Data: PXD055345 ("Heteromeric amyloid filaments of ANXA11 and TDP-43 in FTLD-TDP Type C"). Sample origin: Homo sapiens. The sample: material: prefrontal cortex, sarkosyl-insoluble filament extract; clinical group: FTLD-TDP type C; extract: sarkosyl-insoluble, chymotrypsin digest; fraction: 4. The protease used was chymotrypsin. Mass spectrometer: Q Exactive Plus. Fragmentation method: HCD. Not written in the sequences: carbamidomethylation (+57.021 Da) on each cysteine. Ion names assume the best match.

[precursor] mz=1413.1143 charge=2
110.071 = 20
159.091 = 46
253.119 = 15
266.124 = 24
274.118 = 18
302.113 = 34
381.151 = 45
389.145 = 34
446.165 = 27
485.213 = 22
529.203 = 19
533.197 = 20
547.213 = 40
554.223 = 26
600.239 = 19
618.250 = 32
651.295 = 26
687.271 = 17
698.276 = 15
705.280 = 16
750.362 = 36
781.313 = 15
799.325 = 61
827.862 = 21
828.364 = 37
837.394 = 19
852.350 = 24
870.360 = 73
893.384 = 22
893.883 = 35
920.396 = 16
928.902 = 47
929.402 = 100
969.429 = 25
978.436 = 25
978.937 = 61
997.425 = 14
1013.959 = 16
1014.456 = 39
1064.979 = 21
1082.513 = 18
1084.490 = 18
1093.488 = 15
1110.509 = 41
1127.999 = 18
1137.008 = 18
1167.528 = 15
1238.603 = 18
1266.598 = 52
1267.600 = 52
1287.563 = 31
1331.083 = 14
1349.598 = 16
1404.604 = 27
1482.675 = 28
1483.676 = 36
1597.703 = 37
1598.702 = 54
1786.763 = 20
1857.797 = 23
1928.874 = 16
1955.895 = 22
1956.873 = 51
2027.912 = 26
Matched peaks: 253.12 [y2+ +SF], 554.22 [y4+ +WD], 698.28 [y6+ +GS], 799.33 [y7+ +T], 870.36 [y8+ +A], 969.43 [y9+ +V], 266.12 [b3+ +AGH], 381.15 [b4+ +D], 651.30 [b6+ +NR], 750.36 [b7+ +V], 837.39 [b8+ +S], 997.43 [b9+ +C], 1110.51 [b10+ +L], 1167.53 [b11+ +G], 1266.60 [b12+ +V], 1482.68 [b14+ +TD], 1597.70 [b15+ +D], 827.86 [b16++ +G], 893.38 [b17++ +M], 928.90 [b18++ +A], 978.44 [b19++ +V], 1013.96 [b20++ +A], 781.31 [y7-H2O+], 852.35 [y8-H2O+], 1093.49 [b10-NH3+], 920.40 [b18-NH3++], 1128.00 [b23-NH3++], 1082.51 [a10+], 1238.60 [a12+], 1404.60 [precursor-NH3++], 274.12 [internal SW], 302.11 [internal WD], 389.15 [internal SWD], 446.17 [internal GSWD], 110.07 [immonium H], 159.09 [immonium W], 828.36 [b16++ isotope], 893.88 [b17++ isotope], 929.40 [b18++ isotope], 1267.60 [b12+ isotope], 1483.68 [b14+ isotope], 1598.70 [b15+ isotope]
Proposed peptide: AGHDNRVSCLGVTDDGMAVATGSWDSF
Match confidence: firm, 99%
Competing matches: none close
Molecular formula: C117H177N35O43S2
Matched intensity: 70%
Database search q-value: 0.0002
Observed mass: 2824.214 Da